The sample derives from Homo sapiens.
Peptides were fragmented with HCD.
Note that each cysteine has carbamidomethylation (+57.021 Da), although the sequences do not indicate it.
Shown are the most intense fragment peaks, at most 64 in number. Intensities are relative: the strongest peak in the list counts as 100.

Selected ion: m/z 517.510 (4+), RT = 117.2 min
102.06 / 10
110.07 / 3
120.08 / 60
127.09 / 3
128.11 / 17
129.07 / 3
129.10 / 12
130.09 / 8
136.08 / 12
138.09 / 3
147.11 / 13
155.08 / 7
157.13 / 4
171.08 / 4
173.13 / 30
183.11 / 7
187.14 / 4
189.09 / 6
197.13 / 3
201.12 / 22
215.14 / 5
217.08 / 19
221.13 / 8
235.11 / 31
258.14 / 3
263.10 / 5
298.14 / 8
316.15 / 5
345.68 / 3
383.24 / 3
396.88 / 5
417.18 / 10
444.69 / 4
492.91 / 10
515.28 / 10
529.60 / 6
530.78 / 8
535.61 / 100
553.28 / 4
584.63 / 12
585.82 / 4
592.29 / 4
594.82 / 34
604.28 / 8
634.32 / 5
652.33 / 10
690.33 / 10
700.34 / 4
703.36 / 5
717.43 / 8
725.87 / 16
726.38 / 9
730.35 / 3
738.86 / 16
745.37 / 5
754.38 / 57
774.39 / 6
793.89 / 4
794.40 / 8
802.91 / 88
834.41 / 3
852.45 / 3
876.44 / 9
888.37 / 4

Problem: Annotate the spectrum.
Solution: 535.61 = y14(3+), 802.91 = y14(2+), 120.08 = imm. F, 754.38 = y13(2+), 594.82 = y10(2+), 235.11 = internal-DF-CO, 173.13 = a2, 201.12 = b2, 217.08 = internal-TD, 725.87 = y12(2+), 147.11 = y1, 129.10 = y1-H2O, 584.63 = y15(3+), 102.06 = imm. E, 652.33 = y11(2+), 417.18 = internal-DFPG, 876.44 = y15(2+), 130.09 = y1-NH3, 794.40 = y14-NH3(2+), 717.43 = y6, 298.14 = b3-H2O, 155.08 = internal-PG, 183.11 = b2-H2O, 189.09 = internal-TD-CO, 745.37 = y13-H2O(2+), 215.14 = internal-TL, 316.15 = b3, 396.88 = y10(3+), 263.10 = internal-DF, 187.14 = internal-TL-CO, 585.82 = y10-H2O(2+), 793.89 = y14-H2O(2+), 197.13 = internal-TL-H2O, 127.09 = internal-PG-CO

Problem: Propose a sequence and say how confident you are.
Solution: VTDFPGFDERADAETLRK, 0.99

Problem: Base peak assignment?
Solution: m/z 535.61 is identified as y14(3+), representing the last 14 residues (PGFDERADAETLRK), charge 3+.

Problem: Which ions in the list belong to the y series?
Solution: y1, y6, y10, y11, y12, y13, y14 and y15.

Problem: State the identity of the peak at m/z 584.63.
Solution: m/z 584.63 is due to y15(3+), that is, the last 15 residues (FPGFDERADAETLRK), charge 3+.